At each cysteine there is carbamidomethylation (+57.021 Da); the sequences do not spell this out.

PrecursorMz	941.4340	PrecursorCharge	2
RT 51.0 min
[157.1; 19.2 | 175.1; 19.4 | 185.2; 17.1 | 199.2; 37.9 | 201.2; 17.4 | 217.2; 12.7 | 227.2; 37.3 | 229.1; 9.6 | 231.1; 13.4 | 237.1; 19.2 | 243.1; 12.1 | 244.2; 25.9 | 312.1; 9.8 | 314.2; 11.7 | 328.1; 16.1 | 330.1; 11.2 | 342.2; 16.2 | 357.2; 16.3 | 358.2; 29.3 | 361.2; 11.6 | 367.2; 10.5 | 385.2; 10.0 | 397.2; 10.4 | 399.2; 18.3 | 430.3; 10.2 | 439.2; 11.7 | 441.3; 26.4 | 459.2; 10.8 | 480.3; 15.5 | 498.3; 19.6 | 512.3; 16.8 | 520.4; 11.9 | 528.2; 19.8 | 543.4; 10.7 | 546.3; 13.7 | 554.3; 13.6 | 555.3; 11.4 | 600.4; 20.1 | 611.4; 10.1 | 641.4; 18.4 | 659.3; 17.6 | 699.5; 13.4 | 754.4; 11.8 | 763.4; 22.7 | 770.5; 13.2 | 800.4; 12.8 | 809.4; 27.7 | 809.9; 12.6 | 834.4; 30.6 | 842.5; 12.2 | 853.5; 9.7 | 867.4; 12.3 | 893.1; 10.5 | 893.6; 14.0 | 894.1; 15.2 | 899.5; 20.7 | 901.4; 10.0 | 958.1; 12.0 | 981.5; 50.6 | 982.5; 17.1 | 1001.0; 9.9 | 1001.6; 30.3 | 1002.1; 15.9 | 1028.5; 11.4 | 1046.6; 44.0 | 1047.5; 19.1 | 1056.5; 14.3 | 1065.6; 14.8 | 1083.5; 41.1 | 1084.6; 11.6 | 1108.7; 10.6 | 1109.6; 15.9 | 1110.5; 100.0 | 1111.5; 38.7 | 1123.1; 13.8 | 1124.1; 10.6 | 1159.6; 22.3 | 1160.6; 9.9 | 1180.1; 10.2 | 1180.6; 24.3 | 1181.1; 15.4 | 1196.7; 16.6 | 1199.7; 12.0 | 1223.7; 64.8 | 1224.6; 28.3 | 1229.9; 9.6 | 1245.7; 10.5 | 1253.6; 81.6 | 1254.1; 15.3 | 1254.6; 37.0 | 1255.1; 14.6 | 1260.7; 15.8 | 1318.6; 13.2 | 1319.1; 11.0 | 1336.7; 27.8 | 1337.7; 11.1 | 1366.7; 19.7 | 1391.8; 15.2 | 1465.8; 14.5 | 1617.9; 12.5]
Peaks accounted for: 175.1 y1+, 520.4 y4+, 763.4 y6+, 834.4 y7+, 981.5 y8+, 1110.5 y9+, 1223.7 y10+, 1336.7 y11+, 1465.8 y12+, 217.2 b2+, 546.3 b5+, 659.3 b6+, 901.4 b8+, 157.1 y1-H2O+, 199.2 b2-H2O+, 328.1 b3-H2O+, 399.2 b4-H2O+, 528.2 b5-H2O+, 641.4 b6-H2O+, 754.4 b7-H2O+, 982.5 y8+ isotope, 1111.5 y9+ isotope, 1224.6 y10+ isotope, 1337.7 y11+ isotope
Likeliest peptide: ESEAELIEFANEVMDR, probability 99%
Mods: none | Precursor error: +3.8 ppm | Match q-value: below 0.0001 | Protein's organism: Nitrosopumilus maritimus | Observed mass: 1880.853 Da

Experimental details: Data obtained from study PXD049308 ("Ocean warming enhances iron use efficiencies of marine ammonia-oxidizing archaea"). The sample is from Nitrosopumilus maritimus SCM1. The sample: strain: SCM1; material: whole cells; medium: trace metal clean medium with 1 mM ammonia. Proteolytic enzyme: trypsin. The instrument was Orbitrap Fusion. Fragment m/z values are accurate only to about 0.5.